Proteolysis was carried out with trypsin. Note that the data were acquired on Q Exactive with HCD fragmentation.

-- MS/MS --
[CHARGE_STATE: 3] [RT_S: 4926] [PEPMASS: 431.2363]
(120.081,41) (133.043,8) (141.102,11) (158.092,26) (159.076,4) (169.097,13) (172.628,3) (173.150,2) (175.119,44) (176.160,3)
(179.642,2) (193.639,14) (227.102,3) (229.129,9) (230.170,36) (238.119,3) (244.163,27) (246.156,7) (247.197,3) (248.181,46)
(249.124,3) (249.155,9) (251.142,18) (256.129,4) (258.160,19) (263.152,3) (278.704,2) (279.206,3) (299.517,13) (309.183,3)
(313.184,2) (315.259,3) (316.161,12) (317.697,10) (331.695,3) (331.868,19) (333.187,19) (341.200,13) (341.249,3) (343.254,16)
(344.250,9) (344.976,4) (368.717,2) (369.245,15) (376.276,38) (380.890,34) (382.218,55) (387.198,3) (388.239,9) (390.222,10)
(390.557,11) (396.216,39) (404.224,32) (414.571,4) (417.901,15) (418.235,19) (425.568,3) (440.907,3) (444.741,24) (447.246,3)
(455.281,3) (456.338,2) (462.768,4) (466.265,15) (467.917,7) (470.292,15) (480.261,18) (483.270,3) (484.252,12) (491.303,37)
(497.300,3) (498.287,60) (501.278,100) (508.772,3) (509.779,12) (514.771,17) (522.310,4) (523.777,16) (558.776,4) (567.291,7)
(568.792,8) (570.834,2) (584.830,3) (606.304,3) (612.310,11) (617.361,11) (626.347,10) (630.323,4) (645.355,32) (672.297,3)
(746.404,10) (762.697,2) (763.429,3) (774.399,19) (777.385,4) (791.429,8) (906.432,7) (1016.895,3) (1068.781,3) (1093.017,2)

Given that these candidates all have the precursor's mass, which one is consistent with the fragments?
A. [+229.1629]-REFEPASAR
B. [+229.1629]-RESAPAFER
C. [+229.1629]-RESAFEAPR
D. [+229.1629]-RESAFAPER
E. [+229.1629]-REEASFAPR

A. The matched b and y ions number 17 for A, 5 for B, 5 for C, 5 for D and 5 for E.

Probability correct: 0.99
Peak identities: 120.081 -> immonium F, 141.102 -> int PA-CO, 158.092 -> y1-NH3, 159.076 -> int AS, 169.097 -> int PA, 175.119 -> y1, 193.639 -> b1++, 227.102 -> int EP, 229.129 -> y2-NH3, 230.170 -> cleaved tag, 238.119 -> int PAS-H2O, 246.156 -> y2, 249.155 -> b2-H2O++, 251.142 -> y5++, 256.129 -> int PAS, 258.160 -> b2++, 316.161 -> y3-NH3, 331.695 -> b3++, 333.187 -> y3, 387.198 -> y4-NH3, 396.216 -> b4++, 404.224 -> y4, 444.741 -> b5++, 480.261 -> b6++, 483.270 -> y5-H2O, 484.252 -> y5-NH3, 497.300 -> b2-H2O, 498.287 -> b2-NH3, 501.278 -> y5, 514.771 -> b7-H2O++, 523.777 -> b7++, 612.310 -> y6-H2O, 630.323 -> y6, 645.355 -> b3-NH3, 763.429 -> a4, 774.399 -> b4-NH3, 777.385 -> y7, 791.429 -> b4, 906.432 -> y8